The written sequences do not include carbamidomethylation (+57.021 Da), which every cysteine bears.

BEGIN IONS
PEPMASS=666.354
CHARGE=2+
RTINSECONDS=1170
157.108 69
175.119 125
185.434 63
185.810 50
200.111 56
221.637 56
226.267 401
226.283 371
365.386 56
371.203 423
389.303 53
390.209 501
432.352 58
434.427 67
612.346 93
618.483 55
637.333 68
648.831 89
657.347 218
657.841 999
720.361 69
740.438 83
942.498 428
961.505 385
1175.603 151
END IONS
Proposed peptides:
* RVDQLKSDQSR (99%)
PTMs: none
Molecular formula: C53H94N20O20
Share of listed intensity explained: 71%
Cleavages seen: 6 of 10
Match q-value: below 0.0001
Species: Homo sapiens
Matched peaks: 157.108 -> y1-18, 175.119 -> y1, 371.203 -> b3, 390.209 -> y3, 612.346 -> b5, 657.347 -> precursor-18(2+), 657.841 -> precursor-17(2+), 720.361 -> y6, 740.438 -> b6, 942.498 -> b8, 961.505 -> y8, 1175.603 -> y10

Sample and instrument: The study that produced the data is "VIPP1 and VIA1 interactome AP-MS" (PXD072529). Organisms in this study: Synechocystis sp. PCC 6803 and Chlamydomonas reinhardtii. Recorded for this sample: extract: co-immunoprecipitation eluate, in-gel trypsin digest. Digestion: trypsin. MS/MS fragmentation: HCD.